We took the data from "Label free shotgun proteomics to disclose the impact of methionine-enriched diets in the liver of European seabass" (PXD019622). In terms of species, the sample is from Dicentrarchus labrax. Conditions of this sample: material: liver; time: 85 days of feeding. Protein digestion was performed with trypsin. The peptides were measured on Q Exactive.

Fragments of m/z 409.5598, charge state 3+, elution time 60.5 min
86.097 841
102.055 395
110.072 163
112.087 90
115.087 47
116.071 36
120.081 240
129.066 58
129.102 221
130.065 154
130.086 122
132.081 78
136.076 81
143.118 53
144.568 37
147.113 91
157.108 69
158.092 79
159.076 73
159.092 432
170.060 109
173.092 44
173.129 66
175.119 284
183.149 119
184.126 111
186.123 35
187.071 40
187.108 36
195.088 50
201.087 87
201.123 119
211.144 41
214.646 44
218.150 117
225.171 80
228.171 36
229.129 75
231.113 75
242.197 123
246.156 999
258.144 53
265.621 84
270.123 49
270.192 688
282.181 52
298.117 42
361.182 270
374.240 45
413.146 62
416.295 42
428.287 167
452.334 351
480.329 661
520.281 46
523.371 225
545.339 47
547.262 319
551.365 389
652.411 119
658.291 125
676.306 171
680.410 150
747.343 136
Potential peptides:
* RIPLAEWDAR (0.99)
Modified residues: none; Calculated monoisotopic mass: 1225.6568 Da
Peak identities:
86.097 imm(L/I)
102.055 imm(E)
112.087 imm(R-NH3)
157.108 y1-H2O
158.092 y1-NH3
159.076 internal DA-CO
159.092 imm(W)
173.092 internal AE-CO
175.119 y1
183.149 internal IP-CO
184.126 b3++
187.071 internal DA
201.087 internal AE
211.144 internal IP
229.129 y2-NH3
242.197 a2
246.156 y2
265.621 y4-NH3++
270.192 b2
282.181 internal PLA
361.182 y3
452.334 a4
480.329 b4
523.371 a5
547.262 y4
551.365 b5
652.411 a6
658.291 y5-H2O
676.306 y5
680.410 b6
747.343 y6